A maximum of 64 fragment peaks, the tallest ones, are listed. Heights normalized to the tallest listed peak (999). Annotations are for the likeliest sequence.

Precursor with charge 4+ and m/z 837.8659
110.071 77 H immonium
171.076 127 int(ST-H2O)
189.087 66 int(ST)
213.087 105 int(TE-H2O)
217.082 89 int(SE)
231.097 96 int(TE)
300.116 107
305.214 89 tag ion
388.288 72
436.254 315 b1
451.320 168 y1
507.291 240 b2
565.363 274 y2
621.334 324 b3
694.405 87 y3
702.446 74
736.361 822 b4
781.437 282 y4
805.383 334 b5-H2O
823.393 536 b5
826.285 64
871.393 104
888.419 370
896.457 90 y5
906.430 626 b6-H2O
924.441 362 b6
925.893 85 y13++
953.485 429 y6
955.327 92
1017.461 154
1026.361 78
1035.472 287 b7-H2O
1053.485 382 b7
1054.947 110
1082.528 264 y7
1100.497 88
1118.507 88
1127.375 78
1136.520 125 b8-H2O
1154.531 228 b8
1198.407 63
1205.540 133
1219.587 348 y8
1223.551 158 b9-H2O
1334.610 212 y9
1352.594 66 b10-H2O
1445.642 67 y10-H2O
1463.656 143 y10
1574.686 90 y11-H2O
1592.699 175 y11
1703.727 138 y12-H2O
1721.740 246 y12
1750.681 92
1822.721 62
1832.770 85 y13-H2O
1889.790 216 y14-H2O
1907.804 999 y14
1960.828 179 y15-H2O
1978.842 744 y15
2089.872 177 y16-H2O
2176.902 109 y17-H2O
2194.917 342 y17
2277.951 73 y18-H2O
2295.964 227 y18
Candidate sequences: {"[TMTpro]-MANDSTETSEAGEEEEDHEGDSENK[TMTpro]": "99%"}
Modified residues: a TMTpro tag on the N-terminus and a TMTpro tag on K25
Formula: C120[13C]14H208N32[15N]4O61S
Calculated monoisotopic mass: 3347.4352 Da
Precursor error: -0.2 ppm
Cleavages seen: 23 of 24
Protein: Vesicle amine transport 1-like (Vat1l, M0R3N4)
Residues: 386-410
Taxon: Rattus norvegicus
Neutral mass: 3347.434 Da
Cleavage: one end was not made by the enzyme

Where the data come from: The analysed material came from Rattus norvegicus. Sample conditions: material: hippocampus; time: young adult (8 weeks old at start); tmt mix: ethanol gavage and water gavage rats; fraction: 23. Proteins were proteolysed with trypsin. Acquisition instrument: Q Exactive HF.